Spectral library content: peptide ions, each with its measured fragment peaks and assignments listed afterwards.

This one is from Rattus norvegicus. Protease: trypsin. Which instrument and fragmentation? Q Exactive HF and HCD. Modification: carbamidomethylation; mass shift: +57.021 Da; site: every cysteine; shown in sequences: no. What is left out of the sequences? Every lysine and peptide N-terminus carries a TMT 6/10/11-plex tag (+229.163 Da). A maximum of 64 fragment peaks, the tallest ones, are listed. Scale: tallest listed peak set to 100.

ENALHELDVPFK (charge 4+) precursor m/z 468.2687
[102.056,11] immonium E
[110.072,28] immonium H
[120.081,26] immonium F
[136.076,12]
[146.096,8]
[158.092,7]
[172.097,9]
[175.119,32]
[199.181,11]
[200.092,23]
[217.134,12]
[217.225,17]
[230.171,47] cleaved tag
[271.177,7]
[288.203,100]
[293.165,10]
[310.703,18] y3++
[343.256,7]
[352.151,18]
[367.229,9]
[376.276,87] y1+
[397.722,19] b5++
[401.288,8]
[403.229,9]
[433.301,9]
[442.325,7]
[448.242,9]
[458.285,11]
[459.238,15]
[462.244,29] b6++
[474.268,29]
[476.267,21]
[489.362,19]
[490.376,7]
[495.219,8] int(HELD)
[518.784,8] b7++
[519.283,18]
[523.345,48] y2+
[523.760,23]
[530.335,7]
[544.293,7] b3+
[559.305,14]
[571.381,6]
[576.299,86] b8++
[587.303,74]
[611.313,8]
[616.307,16]
[620.411,15]
[623.321,13]
[623.827,24]
[644.376,20]
[645.389,6]
[648.322,32]
[649.335,6]
[657.379,26] b4+
[672.390,9]
[673.392,10]
[691.399,8]
[700.382,45]
[708.466,6]
[719.391,13]
[800.433,7]
[813.471,9]
[814.472,11]
How sure: 99%

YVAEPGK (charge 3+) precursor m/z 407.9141
[101.071,7]
[102.056,29] immonium E
[110.072,35]
[112.087,7]
[115.087,5]
[116.071,3]
[120.081,9]
[136.076,13] immonium Y
[158.093,13]
[159.092,4]
[175.119,37]
[209.092,5]
[218.046,9]
[218.158,4]
[218.188,9]
[218.212,13]
[218.232,4]
[230.171,51] cleaved tag
[248.182,38]
[265.679,43] y3++
[273.142,3]
[349.244,8]
[358.227,4]
[365.239,6] a1+
[374.240,57]
[375.242,100]
[376.277,42] y1+
[385.215,3]
[393.235,23] b1+
[399.727,4]
[413.232,5]
[430.288,5]
[432.292,6]
[433.233,4]
[433.299,68] y2+
[447.313,3]
[464.307,6] a2+
[473.322,4]
[476.268,7]
[487.328,18]
[489.357,6]
[490.301,4]
[491.330,5]
[492.303,40] b2+
[513.335,6]
[529.357,3]
[530.351,47] y3+
[532.352,10]
[533.854,9]
[535.342,4] a3+
[561.329,5]
[563.341,49] b3+
[573.358,5]
[590.344,5]
[591.348,6]
[592.351,8]
[611.345,6]
[639.345,4]
[641.381,4] y4-H2O+
[661.385,3]
[664.388,10] a4+
[692.385,22] b4+
[716.434,5]
[817.523,4]
How sure: 98%

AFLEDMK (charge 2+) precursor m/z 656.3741
[101.072,4]
[110.072,18]
[112.087,6]
[120.081,12] immonium F
[150.242,4]
[156.077,27]
[158.094,5]
[165.010,4]
[173.150,5]
[175.120,35]
[176.160,7]
[186.154,5]
[188.161,6]
[227.114,4]
[230.171,100] cleaved tag
[243.300,4]
[248.182,42]
[273.213,17] a1+
[301.208,48] b1+
[304.278,6]
[304.312,6]
[315.260,7]
[343.255,14]
[376.275,30] y1+
[399.654,4]
[420.282,9] a2+
[421.199,4]
[448.276,34] b2+
[504.339,6]
[507.317,76] y2+
[529.318,6]
[533.366,5] a3+
[554.347,6]
[554.856,7]
[561.364,18] b3+
[622.348,14] y3+
[629.382,8]
[634.017,6]
[634.352,40]
[634.687,32]
[647.875,4]
[662.404,4] a4+
[690.403,12] b4+
[751.389,17] y4+
[805.430,64] b5+
[811.531,5]
[827.433,5]
[843.483,5]
[864.470,22] y5+
[865.463,5]
[872.971,10]
[874.464,8]
[878.439,4]
[954.498,5]
[966.527,5]
[1011.542,27] y6+
[1082.574,14]
[1083.555,6]
[1084.615,8]
[1136.589,6]
[1139.609,4]
[1153.633,19]
[1154.616,55]
[1155.615,55]
How sure: 99%

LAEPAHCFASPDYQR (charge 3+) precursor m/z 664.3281
[110.072,100] immonium H
[110.078,2]
[133.043,6] immonium C(cam)
[136.076,5] immonium Y
[155.093,4]
[175.119,11] y1+
[230.170,10] cleaved tag
[248.181,6]
[270.102,2] int(HC-CO)
[278.113,5]
[280.111,6] int(CF-CO)
[286.151,2] y2-NH3+
[298.098,5] int(HC)
[303.177,2] y2+
[304.301,2]
[308.107,4] int(CF)
[315.260,3] a1+
[320.698,2]
[335.136,7]
[343.255,8] b1+
[376.276,3]
[379.144,3] int(CFA)
[410.748,15]
[414.292,7] b2+
[420.224,2]
[424.746,24] b6++
[433.258,10]
[448.222,3]
[459.257,14]
[466.242,29] y3+
[490.764,21]
[504.761,23] b7++
[515.341,3] a3+
[532.791,5]
[543.335,36] b3+
[564.306,4]
[564.800,2]
[578.298,8] b8++
[581.272,2] y4+
[613.815,8] b9++
[640.387,9] b4+
[640.779,7] y10++
[641.380,3]
[643.384,3]
[648.323,7] b10-H2O++
[657.321,3]
[661.295,4] y5-NH3+
[678.322,21] y5+
[683.430,15] a5+
[710.422,3]
[711.426,73] b5+
[724.820,3] y12++
[763.366,5] b12++
[765.355,21] y6+
[820.486,4] a6+
[836.391,31] y7+
[848.487,9] b6+
[917.936,2]
[983.459,36] y8+
[1126.457,3] y9-NH3+
[1143.492,35] y9+
[1169.688,2]
[1170.682,3]
[1280.543,2] y10+
How sure: 99%

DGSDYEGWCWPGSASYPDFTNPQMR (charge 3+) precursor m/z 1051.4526
[132.081,5]
[133.043,13] immonium C(cam)
[136.076,17] immonium Y
[155.082,7] int(PG)
[159.092,100] immonium W
[175.119,8] y1+
[204.087,4]
[213.087,10] int(PD)
[217.165,5]
[224.103,11] int(PGS-H2O)
[230.170,5] cleaved tag
[242.114,12] int(PGS)
[285.156,4]
[295.141,16] int(TNP-H2O)
[306.159,4] y2+
[313.152,9] int(TNP)
[319.121,7] int(WC-CO)
[345.198,4] b1+
[347.119,6] int(WC)
[360.157,4] int(PDF)
[382.173,11]
[400.183,8] int(PGSAS)
[456.188,5]
[477.206,4]
[514.248,5] y4-NH3+
[531.272,32] y4+
[535.250,5]
[545.236,8]
[553.258,12] y9++
[556.250,5]
[563.246,5] int(PGSASY)
[570.249,7]
[604.279,22] b4+
[642.284,4]
[642.784,6]
[645.315,13] y5+
[650.265,4]
[697.799,7]
[746.363,11] y6+
[767.342,11] b5+
[834.377,11] y15++
[893.431,27] y7+
[895.425,5]
[896.386,24] b6+
[927.917,4]
[953.405,35] b7+
[1008.459,8] y8+
[1079.448,8]
[1105.512,92] y9+
[1111.492,12] a8+
[1138.506,5]
[1139.489,30] b8+
[1208.508,21]
[1268.576,12] y10+
[1271.526,9] a9+
[1299.518,42] b9+
[1302.547,7]
[1355.606,19] y11+
[1394.595,7]
[1426.644,8] y12+
[1457.606,9] a10+
[1485.599,26] b10+
[1570.698,5] y14+
[1667.753,25] y15+
How sure: 99%

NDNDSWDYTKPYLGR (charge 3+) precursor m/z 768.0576
[110.072,4]
[112.087,4] immonium R-NH3
[136.076,13] immonium Y
[158.092,4] y1-NH3+
[159.092,13] immonium W
[173.150,4]
[175.119,24] y1+
[175.156,5]
[215.115,4] y2-NH3+
[230.171,40] cleaved tag
[232.140,7] y2+
[248.181,6]
[261.123,4] int(PY)
[304.300,6]
[344.214,9] b1+
[376.276,6]
[433.297,8]
[459.243,25] b2+
[459.311,4] int(TK)
[522.806,4]
[532.327,6] y7++
[573.283,6] b3+
[577.351,13]
[588.318,6] y5-NH3+
[605.342,34] y5+
[613.859,100] y8++
[622.375,4] int(YTK)
[664.868,19]
[665.361,6]
[671.375,4] y9++
[688.311,46] b4+
[690.431,6]
[732.908,5]
[734.876,15]
[735.881,44]
[748.405,4]
[753.387,5]
[754.423,10]
[758.883,6]
[759.400,8]
[762.062,12]
[762.386,29] precursor-NH3+++
[764.404,6] y10++
[775.342,14] b5+
[807.930,38] y11++
[835.413,7]
[840.901,6] b10-NH3++
[849.414,31] b10++
[922.462,11] y13++
[922.974,15]
[961.424,4] b6+
[962.604,4] y6+
[979.468,7] b12++
[979.970,11] y14++
[1037.009,13]
[1037.984,4]
[1064.009,7]
[1064.499,18]
[1065.020,15]
[1070.573,4]
[1072.520,17]
[1073.021,46]
[1076.450,51] b7+
[1226.704,5] y8+
How sure: 99%